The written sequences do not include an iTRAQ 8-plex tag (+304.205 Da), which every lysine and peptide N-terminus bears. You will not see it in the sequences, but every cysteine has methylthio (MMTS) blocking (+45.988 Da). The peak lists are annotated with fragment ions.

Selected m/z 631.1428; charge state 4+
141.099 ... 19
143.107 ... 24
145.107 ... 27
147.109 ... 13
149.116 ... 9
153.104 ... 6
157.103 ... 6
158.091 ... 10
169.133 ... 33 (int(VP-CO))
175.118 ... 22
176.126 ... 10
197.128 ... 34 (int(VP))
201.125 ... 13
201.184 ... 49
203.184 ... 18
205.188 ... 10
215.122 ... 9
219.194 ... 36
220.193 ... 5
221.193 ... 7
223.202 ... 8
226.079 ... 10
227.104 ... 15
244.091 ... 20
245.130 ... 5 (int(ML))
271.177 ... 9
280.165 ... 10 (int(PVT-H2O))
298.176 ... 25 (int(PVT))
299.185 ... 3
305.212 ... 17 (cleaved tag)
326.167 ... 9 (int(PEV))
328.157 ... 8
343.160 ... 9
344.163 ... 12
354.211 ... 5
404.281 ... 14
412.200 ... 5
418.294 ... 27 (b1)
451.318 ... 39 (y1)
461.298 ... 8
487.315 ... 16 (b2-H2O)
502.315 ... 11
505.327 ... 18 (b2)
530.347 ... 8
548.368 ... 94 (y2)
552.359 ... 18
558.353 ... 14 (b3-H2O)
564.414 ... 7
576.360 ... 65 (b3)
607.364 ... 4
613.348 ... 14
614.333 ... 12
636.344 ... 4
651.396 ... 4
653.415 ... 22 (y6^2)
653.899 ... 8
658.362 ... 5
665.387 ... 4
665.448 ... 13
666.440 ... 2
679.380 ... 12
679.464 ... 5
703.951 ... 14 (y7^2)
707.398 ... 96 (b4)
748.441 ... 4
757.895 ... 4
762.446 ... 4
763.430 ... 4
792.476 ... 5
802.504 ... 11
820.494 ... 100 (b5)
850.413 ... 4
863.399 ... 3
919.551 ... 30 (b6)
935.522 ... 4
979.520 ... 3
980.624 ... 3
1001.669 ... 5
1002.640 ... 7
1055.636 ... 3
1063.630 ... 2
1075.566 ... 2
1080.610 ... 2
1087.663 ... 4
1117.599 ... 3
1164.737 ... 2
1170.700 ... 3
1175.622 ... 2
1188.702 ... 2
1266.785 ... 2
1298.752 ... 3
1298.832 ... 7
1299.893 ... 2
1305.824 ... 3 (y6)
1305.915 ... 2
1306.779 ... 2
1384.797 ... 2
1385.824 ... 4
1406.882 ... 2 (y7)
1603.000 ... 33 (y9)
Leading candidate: LSAMLVPVTPEVKPK, probability 0.99
Explained intensity: 52%
Bond coverage: 10 of 14
Protein: High mobility group nucleosome-binding domain-containing protein 5 (HMGN5, P82970)
Position in protein: 23-37
Species: Homo sapiens
Neutral mass: 2520.542 Da
Residues the ladder does not order: P7-V8, P10-K13

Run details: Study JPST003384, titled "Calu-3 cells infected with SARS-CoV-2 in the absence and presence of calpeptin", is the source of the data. Taxon: Homo sapiens. Experimental condition: strain: Calu-3; material: cells. Cleaved with trypsin. Measured on TripleTOF 5600.